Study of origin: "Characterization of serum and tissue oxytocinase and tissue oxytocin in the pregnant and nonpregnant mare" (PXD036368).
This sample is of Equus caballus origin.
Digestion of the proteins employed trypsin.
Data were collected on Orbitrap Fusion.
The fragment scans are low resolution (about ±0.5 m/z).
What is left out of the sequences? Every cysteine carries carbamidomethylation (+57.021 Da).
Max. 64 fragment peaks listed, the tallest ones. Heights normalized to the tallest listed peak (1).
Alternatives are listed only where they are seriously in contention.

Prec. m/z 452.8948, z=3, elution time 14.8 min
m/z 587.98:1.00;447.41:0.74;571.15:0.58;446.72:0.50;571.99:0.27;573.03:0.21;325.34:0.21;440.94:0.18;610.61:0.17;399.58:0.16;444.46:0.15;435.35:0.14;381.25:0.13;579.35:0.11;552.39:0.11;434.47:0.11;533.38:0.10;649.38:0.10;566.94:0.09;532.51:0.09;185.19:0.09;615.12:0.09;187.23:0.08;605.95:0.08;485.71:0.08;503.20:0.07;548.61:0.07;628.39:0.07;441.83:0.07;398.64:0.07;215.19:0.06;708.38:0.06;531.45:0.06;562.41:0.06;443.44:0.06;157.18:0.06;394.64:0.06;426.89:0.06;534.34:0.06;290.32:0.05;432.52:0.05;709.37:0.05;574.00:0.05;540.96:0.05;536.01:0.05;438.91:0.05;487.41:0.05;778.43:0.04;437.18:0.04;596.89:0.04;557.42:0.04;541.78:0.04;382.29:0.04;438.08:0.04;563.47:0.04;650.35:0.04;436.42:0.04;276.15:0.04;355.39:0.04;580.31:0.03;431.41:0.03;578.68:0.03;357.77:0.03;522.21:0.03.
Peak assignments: 434.47 = y3 +WTK; 562.41 = y4 +K; 649.38 = y5 +S; 325.34 = y5++; 778.43 = y6 +E; 531.45 = y8++ +PW; 566.94 = y9++ +A; 610.61 = y10++ +S; 579.35 = b5; 708.38 = b6 +E; 580.31 = b5 13C; 650.35 = y5 13C
ID: HSAPWESKWTK, high
PTMs: none
Monoisotopic mass: 1355.6622 Da
Cleavages seen: 7 of 10
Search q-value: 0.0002
Precursor neutral mass: 1355.663 Da
Order not fixed by the main ion series: P4-W5, W9-K11